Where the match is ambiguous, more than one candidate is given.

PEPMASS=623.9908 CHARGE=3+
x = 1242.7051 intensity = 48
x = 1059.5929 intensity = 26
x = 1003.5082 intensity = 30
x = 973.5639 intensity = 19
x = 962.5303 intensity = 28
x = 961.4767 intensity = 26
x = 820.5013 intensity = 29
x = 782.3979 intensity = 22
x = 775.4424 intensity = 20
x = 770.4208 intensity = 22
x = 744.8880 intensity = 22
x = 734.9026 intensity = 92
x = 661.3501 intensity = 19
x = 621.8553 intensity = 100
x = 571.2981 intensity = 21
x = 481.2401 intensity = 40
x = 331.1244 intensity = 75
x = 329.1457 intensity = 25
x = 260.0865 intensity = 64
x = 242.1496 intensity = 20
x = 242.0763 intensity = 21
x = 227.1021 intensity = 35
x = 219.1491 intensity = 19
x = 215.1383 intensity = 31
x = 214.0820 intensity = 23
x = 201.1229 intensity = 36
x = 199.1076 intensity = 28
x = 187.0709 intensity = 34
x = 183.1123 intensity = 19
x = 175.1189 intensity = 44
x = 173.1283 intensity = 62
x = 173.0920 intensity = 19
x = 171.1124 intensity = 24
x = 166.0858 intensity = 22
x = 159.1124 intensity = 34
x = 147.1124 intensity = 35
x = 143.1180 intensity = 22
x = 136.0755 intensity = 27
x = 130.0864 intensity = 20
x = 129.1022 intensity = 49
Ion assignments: 129.1022: y1-H2O, 130.0864: y1-NH3, 147.1124: y1, 242.0763: b2-H2O, 260.0865: b2, 331.1244: b3, 621.8553: y11^2+, 734.9026: y13^2+, 770.4208: y14^2+, 973.5639: y8, 1242.7051: y11
Peptide candidates:
  [Carbamidomethyl]-SDAAPEPTAESLEVIRK 40%

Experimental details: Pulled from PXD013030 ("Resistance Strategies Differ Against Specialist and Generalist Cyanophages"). The sample: organism: Synechococcus; treatment: cyanophage infection. Digestion protease: trypsin. Instrument: Q Exactive (fragmentation by HCD).